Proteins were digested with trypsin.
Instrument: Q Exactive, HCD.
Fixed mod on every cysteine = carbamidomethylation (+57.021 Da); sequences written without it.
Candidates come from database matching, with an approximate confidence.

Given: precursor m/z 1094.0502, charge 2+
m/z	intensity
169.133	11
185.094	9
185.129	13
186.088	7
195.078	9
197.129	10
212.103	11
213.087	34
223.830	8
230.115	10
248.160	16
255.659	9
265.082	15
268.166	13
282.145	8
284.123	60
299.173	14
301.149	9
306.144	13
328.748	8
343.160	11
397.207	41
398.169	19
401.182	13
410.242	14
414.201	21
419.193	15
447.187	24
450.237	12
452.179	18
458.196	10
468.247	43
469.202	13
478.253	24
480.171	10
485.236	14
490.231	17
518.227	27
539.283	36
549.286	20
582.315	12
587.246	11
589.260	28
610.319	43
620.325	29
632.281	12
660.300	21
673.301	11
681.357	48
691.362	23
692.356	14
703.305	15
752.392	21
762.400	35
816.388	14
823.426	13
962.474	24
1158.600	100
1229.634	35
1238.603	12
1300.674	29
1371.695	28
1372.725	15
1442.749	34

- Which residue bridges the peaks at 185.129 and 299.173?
  The two peaks differ by 114.044; this matches asparagine (N), residue mass 114.043.

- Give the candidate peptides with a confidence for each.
  1. IANPDAYAAAAPVAEAAAATETK (99%)

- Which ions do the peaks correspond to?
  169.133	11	?
185.094	9	?
185.129	13	b2+
186.088	7	?
195.078	9	?
197.129	10	?
212.103	11	?
213.087	34	?
223.830	8	?
230.115	10	?
248.160	16	y2+
255.659	9	?
265.082	15	?
268.166	13	int APV
282.145	8	b3-NH3+
284.123	60	int PDA
299.173	14	b3+
301.149	9	?
306.144	13	int AYA
328.748	8	?
343.160	11	int AEAA
397.207	41	int PVAE
398.169	19	int ANPD
401.182	13	?
410.242	14	?
414.201	21	?
419.193	15	?
447.187	24	int PDAY
450.237	12	?
452.179	18	?
458.196	10	?
468.247	43	int PVAEA
469.202	13	?
478.253	24	y4+
480.171	10	?
485.236	14	?
490.231	17	?
518.227	27	int PDAYA
539.283	36	int PVAEAA
549.286	20	y5+
582.315	12	?
587.246	11	?
589.260	28	int PDAYAA
610.319	43	?
620.325	29	y6+
632.281	12	?
660.300	21	?
673.301	11	?
681.357	48	?
691.362	23	y7+
692.356	14	?
703.305	15	?
752.392	21	?
762.400	35	y8+
816.388	14	b8+
823.426	13	?
962.474	24	y10+
1158.600	100	y12+
1229.634	35	y13+
1238.603	12	?
1300.674	29	y14+
1371.695	28	?
1372.725	15	?
1442.749	34	y16+